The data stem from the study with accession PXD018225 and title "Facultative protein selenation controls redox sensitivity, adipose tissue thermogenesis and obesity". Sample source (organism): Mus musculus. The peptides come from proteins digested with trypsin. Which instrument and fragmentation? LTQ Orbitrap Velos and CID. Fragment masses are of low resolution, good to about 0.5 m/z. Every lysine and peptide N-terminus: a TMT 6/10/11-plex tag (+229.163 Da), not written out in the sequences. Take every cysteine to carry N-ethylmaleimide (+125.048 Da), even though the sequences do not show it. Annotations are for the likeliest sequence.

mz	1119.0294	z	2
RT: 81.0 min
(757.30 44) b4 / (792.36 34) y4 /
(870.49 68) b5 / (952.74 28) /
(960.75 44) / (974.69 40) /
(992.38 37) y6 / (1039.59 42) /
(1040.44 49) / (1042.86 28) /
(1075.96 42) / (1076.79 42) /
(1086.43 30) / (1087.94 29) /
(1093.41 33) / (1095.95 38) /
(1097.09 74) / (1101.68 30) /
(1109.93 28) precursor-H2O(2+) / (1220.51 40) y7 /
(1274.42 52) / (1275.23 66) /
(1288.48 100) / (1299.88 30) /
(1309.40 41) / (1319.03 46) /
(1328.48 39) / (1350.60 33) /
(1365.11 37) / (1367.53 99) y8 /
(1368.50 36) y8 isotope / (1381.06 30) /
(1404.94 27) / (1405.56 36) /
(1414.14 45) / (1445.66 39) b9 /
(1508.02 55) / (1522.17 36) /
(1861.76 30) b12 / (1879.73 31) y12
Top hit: QCGNIFCAECSTK
Probability correct: 99%
Modifications: only the fixed ones
Chemical formula: C90[13C]8H151N21[15N]2O30S3
Matched intensity: 28%
Cleavages seen: 7 of 12
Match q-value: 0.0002
From protein: Early endosome antigen 1 (Eea1, Q8BL66)
Position in protein: 1376-1388
Organism: Mus musculus
Order taken from the database: C2-N4, A8-E9, C10-T12